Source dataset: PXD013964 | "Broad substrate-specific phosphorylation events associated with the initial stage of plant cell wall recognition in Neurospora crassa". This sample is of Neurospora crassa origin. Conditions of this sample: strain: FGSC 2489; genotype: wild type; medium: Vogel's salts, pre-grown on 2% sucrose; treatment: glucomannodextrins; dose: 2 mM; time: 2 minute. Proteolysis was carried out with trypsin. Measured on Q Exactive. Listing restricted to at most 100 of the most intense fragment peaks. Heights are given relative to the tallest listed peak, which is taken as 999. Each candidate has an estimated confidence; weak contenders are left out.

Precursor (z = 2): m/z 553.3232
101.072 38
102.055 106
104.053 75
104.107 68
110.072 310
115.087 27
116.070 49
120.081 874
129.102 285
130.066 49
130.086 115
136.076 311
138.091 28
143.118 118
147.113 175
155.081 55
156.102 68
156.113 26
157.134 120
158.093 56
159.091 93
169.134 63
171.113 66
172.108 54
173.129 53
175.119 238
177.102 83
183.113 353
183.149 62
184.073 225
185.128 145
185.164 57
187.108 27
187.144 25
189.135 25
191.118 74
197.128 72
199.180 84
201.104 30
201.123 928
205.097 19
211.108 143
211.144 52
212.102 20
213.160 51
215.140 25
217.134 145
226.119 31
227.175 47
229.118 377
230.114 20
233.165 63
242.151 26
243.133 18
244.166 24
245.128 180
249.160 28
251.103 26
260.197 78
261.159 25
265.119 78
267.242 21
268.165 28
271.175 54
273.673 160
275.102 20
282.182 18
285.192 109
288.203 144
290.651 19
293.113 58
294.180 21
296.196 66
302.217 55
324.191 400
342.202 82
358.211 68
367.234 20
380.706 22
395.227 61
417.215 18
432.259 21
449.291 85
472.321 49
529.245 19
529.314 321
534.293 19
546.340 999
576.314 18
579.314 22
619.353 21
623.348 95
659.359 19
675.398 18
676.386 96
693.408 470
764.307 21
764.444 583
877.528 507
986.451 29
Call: EVLAFPFLR(me) (0.60)
Precursor neutral mass: 1104.632 Da
Identified fragments:
y1 +R(me) 189.135
y2 +L 302.217
y3 +F 449.291
y4 +P 546.340
y4^2 273.673
y5 +F 693.408
y6 +A 764.444
y7 +L 877.528
b2 +EV 229.118
b3 +L 342.202
y1-17 172.108
y2-17 285.192
y3-17 432.259
y4-17 529.314
y5-17 676.386
b2-18 211.108
b3-18 324.191
b4-18 395.227
a1 102.055
a2 201.123
internal LA-28 157.134
internal LA 185.128
internal VL-28 185.164
internal VL 213.160
internal FP-28 217.134
internal FL-28 233.165
internal FP 245.128
internal FL 261.159
internal PFL 358.211
F immonium 120.081